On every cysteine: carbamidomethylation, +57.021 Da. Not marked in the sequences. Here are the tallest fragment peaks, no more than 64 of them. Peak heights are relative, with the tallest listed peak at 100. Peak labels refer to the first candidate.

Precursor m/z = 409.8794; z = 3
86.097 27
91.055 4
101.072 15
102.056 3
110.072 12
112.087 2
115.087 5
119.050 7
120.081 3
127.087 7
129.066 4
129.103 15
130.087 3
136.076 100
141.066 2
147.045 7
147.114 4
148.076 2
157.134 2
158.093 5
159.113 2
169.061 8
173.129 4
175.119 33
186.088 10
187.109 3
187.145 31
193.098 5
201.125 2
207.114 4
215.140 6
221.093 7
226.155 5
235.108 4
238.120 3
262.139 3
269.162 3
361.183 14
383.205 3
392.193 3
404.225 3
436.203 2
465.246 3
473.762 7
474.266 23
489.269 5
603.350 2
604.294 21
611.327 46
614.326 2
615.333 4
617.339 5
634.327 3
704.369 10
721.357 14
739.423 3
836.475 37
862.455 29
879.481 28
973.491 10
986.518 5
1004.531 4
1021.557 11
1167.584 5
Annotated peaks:
175.119,y1
361.183,y3
474.266,y4
611.327,y5
879.481,y7
221.093,b2
158.093,y1-NH3
383.205,y6-NH3++
862.455,y7-NH3
193.098,a2
186.088,int GQ
269.162,int PK(carb)
86.097,imm L/I
101.072,imm Q
110.072,imm H
112.087,imm R-NH3
136.076,imm Y
First choice: YGQPK(carb)HLADR
Confidence: 0.50
Alternatives: (carb)-YGQPKHLADR 0.25; anything else 0.25
The site of the modification is ambiguous.
Neutral mass: 1226.616 Da

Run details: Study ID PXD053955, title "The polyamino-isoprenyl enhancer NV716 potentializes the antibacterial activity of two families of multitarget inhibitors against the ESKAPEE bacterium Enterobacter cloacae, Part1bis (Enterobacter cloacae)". The sample was prepared from Enterobacter cloacae. The sample: strain: ATCC 23355; material: cell lysate; extract: streptavidin enrichment of click-labelled proteins. Enzyme: trypsin. Measured on Q Exactive Plus. Note that fragments of known charge are reported as if singly charged.